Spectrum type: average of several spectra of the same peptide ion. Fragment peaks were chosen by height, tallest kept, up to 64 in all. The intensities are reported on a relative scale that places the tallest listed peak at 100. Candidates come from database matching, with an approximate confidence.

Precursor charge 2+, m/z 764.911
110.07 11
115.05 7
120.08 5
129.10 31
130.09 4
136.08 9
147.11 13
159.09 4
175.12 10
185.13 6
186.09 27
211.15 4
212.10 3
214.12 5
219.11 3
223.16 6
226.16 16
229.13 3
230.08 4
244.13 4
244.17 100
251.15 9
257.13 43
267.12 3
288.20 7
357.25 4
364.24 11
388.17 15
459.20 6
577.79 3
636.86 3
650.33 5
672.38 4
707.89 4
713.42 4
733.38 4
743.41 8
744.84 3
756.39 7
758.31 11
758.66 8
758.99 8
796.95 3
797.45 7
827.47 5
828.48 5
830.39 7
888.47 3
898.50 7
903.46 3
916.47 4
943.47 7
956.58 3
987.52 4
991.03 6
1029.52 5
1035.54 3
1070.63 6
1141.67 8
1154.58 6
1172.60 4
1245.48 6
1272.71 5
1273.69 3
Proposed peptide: (carb)-AAAMANKELQTIPK
P(correct): 99%
PTMs: carbamylation on the N-terminus
Elemental formula: C65H113N19O21S
Theoretical neutral mass: 1527.8079 Da
Cleavages seen: 12 of 13
Residues whose order the peaks leave open: Q10-T11
Explained peaks:
110.07 11 unknown
115.05 7 b1
120.08 5 unknown
129.10 31 y1-18
130.09 4 y1-17
136.08 9 unknown
147.11 13 y1
159.09 4 unknown
175.12 10 unknown
185.13 6 unknown
186.09 27 b2
211.15 4 internal-IP
212.10 3 unknown
214.12 5 unknown
219.11 3 unknown
223.16 6 unknown
226.16 16 y2-18
229.13 3 a3
230.08 4 unknown
244.13 4 unknown
244.17 100 y2
251.15 9 unknown
257.13 43 b3
267.12 3 unknown
288.20 7 unknown
357.25 4 y3
364.24 11 unknown
388.17 15 b4
459.20 6 b5
577.79 3 b11-18(2+)
636.86 3 y11(2+)
650.33 5 unknown
672.38 4 y12(2+)
707.89 4 y13(2+)
713.42 4 unknown
733.38 4 unknown
743.41 8 unknown
744.84 3 unknown
756.39 7 unknown
758.31 11 unknown
758.66 8 unknown
758.99 8 unknown
796.95 3 unknown
797.45 7 unknown
827.47 5 unknown
828.48 5 y7
830.39 7 b8
888.47 3 unknown
898.50 7 unknown
903.46 3 unknown
916.47 4 unknown
943.47 7 b9
956.58 3 y8
987.52 4 unknown
991.03 6 unknown
1029.52 5 unknown
1035.54 3 unknown
1070.63 6 y9
1141.67 8 y10
1154.58 6 b11-18
1172.60 4 unknown
1245.48 6 unknown
1272.71 5 y11
1273.69 3 y11 isotope

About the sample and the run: The sample was prepared from Escherichia coli. Fragmentation method: HCD.